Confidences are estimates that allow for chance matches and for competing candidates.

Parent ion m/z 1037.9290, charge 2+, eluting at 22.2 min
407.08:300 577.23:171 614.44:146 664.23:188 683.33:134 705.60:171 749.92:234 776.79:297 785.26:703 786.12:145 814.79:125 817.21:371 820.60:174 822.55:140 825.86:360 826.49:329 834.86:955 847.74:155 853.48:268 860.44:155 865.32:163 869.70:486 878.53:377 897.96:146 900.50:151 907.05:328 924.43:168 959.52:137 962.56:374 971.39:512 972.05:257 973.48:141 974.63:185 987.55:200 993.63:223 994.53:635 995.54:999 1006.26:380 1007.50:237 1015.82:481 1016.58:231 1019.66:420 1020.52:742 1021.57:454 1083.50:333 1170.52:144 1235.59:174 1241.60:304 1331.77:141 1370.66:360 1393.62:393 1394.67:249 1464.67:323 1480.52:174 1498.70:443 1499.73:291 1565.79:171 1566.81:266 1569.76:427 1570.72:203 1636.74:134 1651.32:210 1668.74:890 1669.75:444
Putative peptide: C(+57.02)DYATAGTKDSAEQAVSGED
Assignment confidence: 99%
Alternative assignments: -
Elemental formula: C82H127N23O38S
Precursor mass error: +0.1 ppm
Matched intensity: 35%
Bonds covered: 15 of 19
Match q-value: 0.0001
Precursor neutral mass: 2073.843 Da
Residues whose order the peaks leave open: C1-D2, G7-T8, K9-D10, E19-D20
Identified fragments: 407.08 -> y(4) | 577.23 -> y(6) | 664.23 -> b(6)-H2O | 749.92 -> b(14)++ | 878.53 -> b(17)++ | 900.50 -> y(18)++ | 907.05 -> b(18)++ | 1083.50 -> b(10) | 1170.52 -> b(11) | 1235.59 -> y(12) | 1241.60 -> b(12) | 1370.66 -> b(13) | 1393.62 -> y(14) | 1394.67 -> y(14) isotope | 1464.67 -> y(15) | 1498.70 -> b(14) | 1499.73 -> b(14) isotope | 1565.79 -> y(16) | 1569.76 -> b(15) | 1570.72 -> b(15) isotope | 1636.74 -> y(17) | 1668.74 -> b(16) | 1669.75 -> b(16) isotope

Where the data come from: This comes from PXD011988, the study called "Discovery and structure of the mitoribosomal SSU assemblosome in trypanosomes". The sample comes from Trypanosoma brucei brucei TREU927. Sample details: strain: TREU927; material: affinity-purified mitoribosomal small subunit assembly intermediate. Proteolytic enzyme: trypsin. MS/MS acquired on LTQ Orbitrap Elite. Low-resolution MS/MS; allow 0.5 m/z on fragment masses.